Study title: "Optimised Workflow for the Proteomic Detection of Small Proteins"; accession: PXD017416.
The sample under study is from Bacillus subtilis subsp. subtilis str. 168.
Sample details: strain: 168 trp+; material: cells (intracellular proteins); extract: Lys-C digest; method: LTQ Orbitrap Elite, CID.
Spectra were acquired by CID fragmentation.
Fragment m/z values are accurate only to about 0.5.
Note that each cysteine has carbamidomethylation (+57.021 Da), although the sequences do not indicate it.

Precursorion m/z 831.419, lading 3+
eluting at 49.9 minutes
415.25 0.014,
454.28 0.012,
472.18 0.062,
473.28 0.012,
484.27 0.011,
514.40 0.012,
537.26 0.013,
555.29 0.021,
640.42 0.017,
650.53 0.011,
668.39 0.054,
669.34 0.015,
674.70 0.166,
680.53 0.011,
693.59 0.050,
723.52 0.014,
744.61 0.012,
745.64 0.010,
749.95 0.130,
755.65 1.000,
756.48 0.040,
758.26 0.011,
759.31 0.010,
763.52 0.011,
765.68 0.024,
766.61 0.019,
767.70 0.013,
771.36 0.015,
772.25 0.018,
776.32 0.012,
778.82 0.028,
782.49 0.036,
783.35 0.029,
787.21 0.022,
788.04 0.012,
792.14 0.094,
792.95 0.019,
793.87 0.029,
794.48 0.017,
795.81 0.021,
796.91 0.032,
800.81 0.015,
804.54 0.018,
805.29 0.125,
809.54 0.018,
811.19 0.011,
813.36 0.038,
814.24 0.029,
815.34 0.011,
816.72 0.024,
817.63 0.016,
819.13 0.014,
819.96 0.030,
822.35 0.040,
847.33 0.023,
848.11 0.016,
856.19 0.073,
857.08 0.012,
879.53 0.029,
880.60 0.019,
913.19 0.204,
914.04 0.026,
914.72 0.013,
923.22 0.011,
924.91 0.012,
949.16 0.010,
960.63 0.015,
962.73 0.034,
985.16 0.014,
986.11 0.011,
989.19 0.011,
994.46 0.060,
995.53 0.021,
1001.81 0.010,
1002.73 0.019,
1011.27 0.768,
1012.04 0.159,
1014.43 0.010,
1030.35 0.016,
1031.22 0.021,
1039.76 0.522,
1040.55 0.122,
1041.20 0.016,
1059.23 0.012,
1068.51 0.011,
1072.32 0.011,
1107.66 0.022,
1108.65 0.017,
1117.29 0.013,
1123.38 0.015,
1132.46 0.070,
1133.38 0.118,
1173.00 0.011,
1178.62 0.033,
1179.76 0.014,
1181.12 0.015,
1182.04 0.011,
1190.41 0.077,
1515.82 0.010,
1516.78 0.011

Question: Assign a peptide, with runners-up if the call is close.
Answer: IDWGPVNQPISEEAFERLYTK, 99%

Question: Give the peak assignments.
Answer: 472.18 [b4], 473.28 [b4 13C], 668.39 [b6], 669.34 [b6 13C], 674.70 [y17+++], 693.59 [y18+++], 755.65 [y19+++], 782.49 [b7], 792.14 [y13++], 793.87 [y20+++], 856.19 [y14++], 913.19 [y15++], 962.73 [y16++], 1011.27 [y17++], 1039.76 [y18++], 1132.46 [y19++], 1190.41 [y20++]